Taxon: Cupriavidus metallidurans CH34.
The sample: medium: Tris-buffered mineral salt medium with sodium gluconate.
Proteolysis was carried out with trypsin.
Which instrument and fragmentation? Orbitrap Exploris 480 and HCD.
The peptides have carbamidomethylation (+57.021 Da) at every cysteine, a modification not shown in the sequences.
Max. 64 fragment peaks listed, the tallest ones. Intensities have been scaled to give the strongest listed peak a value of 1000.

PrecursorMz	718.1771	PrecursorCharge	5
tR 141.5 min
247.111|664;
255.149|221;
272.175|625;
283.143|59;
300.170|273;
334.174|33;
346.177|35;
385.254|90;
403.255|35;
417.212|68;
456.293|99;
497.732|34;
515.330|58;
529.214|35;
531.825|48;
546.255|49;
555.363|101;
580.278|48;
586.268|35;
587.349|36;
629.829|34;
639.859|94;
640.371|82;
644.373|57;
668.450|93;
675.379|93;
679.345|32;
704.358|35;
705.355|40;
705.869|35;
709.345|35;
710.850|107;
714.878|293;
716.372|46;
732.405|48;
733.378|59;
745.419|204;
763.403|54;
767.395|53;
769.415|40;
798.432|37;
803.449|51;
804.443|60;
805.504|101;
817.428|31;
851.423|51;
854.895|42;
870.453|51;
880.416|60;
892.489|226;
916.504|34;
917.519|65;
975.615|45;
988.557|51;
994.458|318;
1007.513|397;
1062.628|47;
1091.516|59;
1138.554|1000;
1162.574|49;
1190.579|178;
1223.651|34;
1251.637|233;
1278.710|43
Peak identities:
385.254 y3+
456.293 y4+
555.363 y5+
668.450 y6+
805.504 y7+
403.255 y7++
975.615 y9+
1062.628 y10+
531.825 y10++
1278.710 y12+
639.859 y12++
675.379 y13++
769.415 y15++
346.177 b3+
417.212 b4+
580.278 b5+
679.345 b6+
629.829 b11++
714.878 b13++
763.403 b14++
587.349 y11-H2O++
817.428 y17-H2O++
705.869 b13-H2O++
334.174 internal-AYV
Plausible peptides:
1. TPFAYVTLDLHLGPPPESGGTSASESGLHLVAPLR, 98%
Elemental formula: C162H252N42O50; Precursor error: +0.7 ppm; Matched intensity: 22%; Bonds covered: 17 of 34; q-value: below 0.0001; From protein: RegA, response regulator containing a Fis-type DNA-binding domain (regA, Q1LS55); Species: Cupriavidus metallidurans; Precursor neutral mass: 3585.849 Da; Order taken from the database: T1-F3, T7-H11, L12-G13, P15-G20, T21-S22, S24-E25, G27-L28, P33-R35